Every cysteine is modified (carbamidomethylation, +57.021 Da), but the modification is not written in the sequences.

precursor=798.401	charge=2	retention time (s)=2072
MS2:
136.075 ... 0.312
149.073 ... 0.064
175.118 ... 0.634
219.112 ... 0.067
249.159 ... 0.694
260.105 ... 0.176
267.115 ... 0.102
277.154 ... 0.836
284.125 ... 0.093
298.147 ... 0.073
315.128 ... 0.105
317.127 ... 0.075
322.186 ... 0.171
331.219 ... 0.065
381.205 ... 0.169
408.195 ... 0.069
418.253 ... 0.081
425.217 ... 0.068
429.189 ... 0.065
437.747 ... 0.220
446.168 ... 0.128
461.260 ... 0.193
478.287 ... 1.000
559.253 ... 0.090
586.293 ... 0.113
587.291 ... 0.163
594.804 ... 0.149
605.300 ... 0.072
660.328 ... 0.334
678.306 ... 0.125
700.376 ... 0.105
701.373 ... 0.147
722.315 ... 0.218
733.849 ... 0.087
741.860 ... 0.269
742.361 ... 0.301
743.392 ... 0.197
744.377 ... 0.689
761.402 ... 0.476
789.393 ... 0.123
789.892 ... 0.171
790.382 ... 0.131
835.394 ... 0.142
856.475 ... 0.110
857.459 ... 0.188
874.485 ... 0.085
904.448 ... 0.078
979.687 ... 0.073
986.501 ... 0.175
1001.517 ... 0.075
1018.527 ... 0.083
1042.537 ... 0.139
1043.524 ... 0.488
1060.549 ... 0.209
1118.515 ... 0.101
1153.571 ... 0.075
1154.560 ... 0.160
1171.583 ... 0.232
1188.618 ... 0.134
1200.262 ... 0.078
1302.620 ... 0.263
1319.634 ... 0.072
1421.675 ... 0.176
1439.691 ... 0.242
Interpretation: IYMQGELPADFRR
ID confidence: very high, 99%
Other candidates: none close
Explained intensity: 81%
Bonds covered: 9 of 12
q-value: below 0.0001
Stretches of unproven order: G5-E6, P8-D10
Labelled peaks:
  478.287 y3
  277.154 b2
  249.159 a2
  744.377 y6-NH3
  175.118 y1
  1043.524 y9-NH3
  761.402 y6
  660.328 y11²⁺
  136.075 immonium Y
  742.361 y12²⁺ isotope
  741.860 y12²⁺
  1302.620 y11-NH3
  1171.583 y10-NH3
  437.747 y7²⁺
  722.315 b6
  1060.549 y9
  743.392 y6-H2O
  461.260 y3-NH3
  857.459 y7-NH3
  1421.675 b12
  260.105 int MQ
  986.501 y8-NH3
  789.892 parent-NH3²⁺
  381.205 y6²⁺
  587.291 int PADFR
  594.804 y10²⁺
  835.394 b7
  1042.537 y9-H2O
  1188.618 y10
  446.168 int MQGE
  789.393 parent-H2O²⁺
  586.293 y10-NH3²⁺
  856.475 y7-H2O
  315.128 int QGE
  1118.515 b10
  284.125 int PAD
  874.485 y7
  317.127 int MQG
  408.195 b3
  331.219 y2

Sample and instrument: organism=Flavobacterium johnsoniae UW101. The enzyme used for digestion was trypsin. The instrument used was Orbitrap Fusion Lumos.